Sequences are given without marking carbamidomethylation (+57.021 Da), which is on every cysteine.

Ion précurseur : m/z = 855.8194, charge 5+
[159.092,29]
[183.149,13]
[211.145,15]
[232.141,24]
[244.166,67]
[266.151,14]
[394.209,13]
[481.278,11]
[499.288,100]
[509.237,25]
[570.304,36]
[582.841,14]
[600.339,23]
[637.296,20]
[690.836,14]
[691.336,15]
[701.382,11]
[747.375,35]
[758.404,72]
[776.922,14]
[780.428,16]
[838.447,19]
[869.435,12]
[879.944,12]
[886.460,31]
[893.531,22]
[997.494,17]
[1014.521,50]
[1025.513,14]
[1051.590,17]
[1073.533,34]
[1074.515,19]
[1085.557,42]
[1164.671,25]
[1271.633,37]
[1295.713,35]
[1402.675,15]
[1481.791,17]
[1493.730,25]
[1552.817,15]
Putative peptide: DGKLN[+0.9840]GSEVGHWVLPPAQDQPLVEANHLLHESDTDKDGR, 0.50
Assigned peaks: 747.375 (b14^2+); 1073.533 (y19^2+); 159.092 (y4^3+); 1493.730 (b14); 232.141 (y2); 691.336 (y6); 690.836 (b13^2+); 879.944 (b17^2+)

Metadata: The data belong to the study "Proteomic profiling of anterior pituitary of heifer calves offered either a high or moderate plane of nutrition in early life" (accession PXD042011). Sample species: Bos taurus. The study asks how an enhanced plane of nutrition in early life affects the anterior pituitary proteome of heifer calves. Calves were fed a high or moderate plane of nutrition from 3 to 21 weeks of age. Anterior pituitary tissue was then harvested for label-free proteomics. Conditions of this sample: material: anterior pituitary; time: 21 weeks of age. The protease here was trypsin. Note that the data were acquired on Q Exactive HF with HCD fragmentation.